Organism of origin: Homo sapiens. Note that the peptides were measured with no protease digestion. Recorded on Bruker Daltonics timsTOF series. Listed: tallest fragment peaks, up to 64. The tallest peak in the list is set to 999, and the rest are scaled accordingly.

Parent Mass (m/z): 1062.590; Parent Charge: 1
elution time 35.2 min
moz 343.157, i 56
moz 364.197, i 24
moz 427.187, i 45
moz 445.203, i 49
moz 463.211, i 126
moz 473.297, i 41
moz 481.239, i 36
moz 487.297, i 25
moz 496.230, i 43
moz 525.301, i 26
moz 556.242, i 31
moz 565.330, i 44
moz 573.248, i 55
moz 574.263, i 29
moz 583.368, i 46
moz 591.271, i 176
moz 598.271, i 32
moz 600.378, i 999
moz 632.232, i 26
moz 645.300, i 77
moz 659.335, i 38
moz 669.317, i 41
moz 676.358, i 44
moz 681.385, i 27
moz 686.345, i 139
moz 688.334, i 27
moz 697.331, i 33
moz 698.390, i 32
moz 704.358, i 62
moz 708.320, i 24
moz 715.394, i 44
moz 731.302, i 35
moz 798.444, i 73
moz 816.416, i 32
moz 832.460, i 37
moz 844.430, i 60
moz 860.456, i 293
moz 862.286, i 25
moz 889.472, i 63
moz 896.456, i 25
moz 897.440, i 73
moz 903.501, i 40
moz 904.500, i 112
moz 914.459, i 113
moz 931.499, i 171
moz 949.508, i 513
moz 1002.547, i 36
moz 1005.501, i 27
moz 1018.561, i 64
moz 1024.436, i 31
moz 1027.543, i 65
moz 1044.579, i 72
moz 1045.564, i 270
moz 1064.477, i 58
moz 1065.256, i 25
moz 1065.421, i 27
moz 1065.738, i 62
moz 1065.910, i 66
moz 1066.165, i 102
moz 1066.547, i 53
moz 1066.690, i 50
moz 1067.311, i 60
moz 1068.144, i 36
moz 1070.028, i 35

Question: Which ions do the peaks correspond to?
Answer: y(5) (600.378) | y(6) (715.394) | b(4) (463.211) | b(5) (591.271) | b(6) (704.358) | b(7) (860.456) | b(8) (931.499) | y(6)-NH3 (698.390) | b(4)-H2O (445.203) | b(6)-H2O (686.345) | b(8)-NH3 (914.459) | a(6) (676.358) | a(7) (832.460) | a(8) (903.501) | precursor-H2O (1044.579) | precursor-NH3 (1045.564) | internal-VDQ (343.157)

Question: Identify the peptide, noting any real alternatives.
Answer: FTVDQIRAI - confident